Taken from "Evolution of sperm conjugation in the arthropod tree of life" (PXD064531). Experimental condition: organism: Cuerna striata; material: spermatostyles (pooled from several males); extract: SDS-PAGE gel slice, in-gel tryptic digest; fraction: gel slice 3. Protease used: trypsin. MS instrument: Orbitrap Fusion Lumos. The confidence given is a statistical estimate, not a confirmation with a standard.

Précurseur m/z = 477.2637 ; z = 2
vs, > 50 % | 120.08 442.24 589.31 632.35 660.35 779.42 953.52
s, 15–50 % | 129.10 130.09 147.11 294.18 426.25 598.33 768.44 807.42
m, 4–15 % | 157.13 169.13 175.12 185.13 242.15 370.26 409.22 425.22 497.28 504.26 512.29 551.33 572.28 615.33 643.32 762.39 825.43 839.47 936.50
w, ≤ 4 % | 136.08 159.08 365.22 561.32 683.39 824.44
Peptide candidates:
  RVADFAFK: 99%
Mods: none; Formula: C45H68N12O11; Calculated mass: 952.5131 Da; Mass error: -0.2 ppm; Matched intensity: 80%; Cleavages seen: 4 of 7; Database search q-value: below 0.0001; Measured neutral mass: 952.513 Da; Order not fixed by the main ion series: R1-D4
Peaks accounted for: F immonium 120.08, y1-H2O 129.10, y1-NH3 130.09, y1 147.11, y2 294.18, y3 365.22, b4-NH3 425.22, b4 442.24, y4 512.29, a5 561.32, b5-NH3 572.28, b5 589.31, a6 632.35, b6-NH3 643.32, b6 660.35, a7 779.42, b7 807.42, prec 953.52